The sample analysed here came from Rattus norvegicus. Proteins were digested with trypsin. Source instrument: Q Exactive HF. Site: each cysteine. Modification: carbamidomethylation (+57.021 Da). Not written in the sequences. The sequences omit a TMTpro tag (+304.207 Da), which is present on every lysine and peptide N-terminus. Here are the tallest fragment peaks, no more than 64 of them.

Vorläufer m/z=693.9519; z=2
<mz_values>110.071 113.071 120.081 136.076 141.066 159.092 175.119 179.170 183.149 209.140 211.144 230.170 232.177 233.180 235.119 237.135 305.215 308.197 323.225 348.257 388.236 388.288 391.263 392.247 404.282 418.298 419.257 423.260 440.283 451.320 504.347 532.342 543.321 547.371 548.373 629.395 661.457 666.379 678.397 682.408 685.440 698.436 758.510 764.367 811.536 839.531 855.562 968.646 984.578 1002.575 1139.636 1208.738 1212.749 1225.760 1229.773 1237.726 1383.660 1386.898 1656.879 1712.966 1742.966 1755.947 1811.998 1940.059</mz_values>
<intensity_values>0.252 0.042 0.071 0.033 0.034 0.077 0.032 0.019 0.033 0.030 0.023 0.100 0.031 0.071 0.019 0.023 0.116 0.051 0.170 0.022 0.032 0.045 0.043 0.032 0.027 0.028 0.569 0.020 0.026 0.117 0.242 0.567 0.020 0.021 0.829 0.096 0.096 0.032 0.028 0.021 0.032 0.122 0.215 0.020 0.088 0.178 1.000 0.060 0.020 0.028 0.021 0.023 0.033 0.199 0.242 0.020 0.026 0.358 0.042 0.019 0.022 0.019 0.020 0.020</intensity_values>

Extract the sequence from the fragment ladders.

Given a precursor m/z of 693.9519 and a charge of 2+, the neutral mass equals 1385.889 Da.

From the C-terminus, the y series, with water plus one proton (19.018) as its origin:
y1 451.320: +432.302 = K(+304.21)
y2 548.373: +97.053 = P
y3 661.457: +113.084 = L/I
y4 758.510: +97.053 = P
y5 855.562: +97.052 = P
y6 968.646: +113.084 = L/I
Intact peptide (MH+) less the final y ion: 418.25 = N with the terminal +304.21

b ladder, read from the N-terminal end, beginning with a proton (1.007):
b1 419.257: +418.250 = N with the terminal +304.21
b2 532.342: +113.085 = L/I
b3 629.395: +97.053 = P
b5 839.531: +210.136 = a gap that may be L/I + P (this step gives no order)
Difference between MH+ less water and the last b ion: 529.35 = a gap that may be K(+304.21) + P (this step gives no order)

Spectrum assigned to NLPPLPK (calc. 1385.889 Da). The masses do not tell L from I, so that choice is not read from the ladders.

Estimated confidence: 99%
Fragment annotation: LP-CO internal (183.149), LP internal (211.144), intact tag (305.215), LPP internal (308.197), a1 (391.263), b1 (419.257), y1 (451.320), a2 (504.347), b2 (532.342), y2 (548.373), b3 (629.395), y3 (661.457), precursor-NH3++ (685.440), y4 (758.510), a5 (811.536), b5 (839.531), y5 (855.562), y6 (968.646), precursor (1386.898)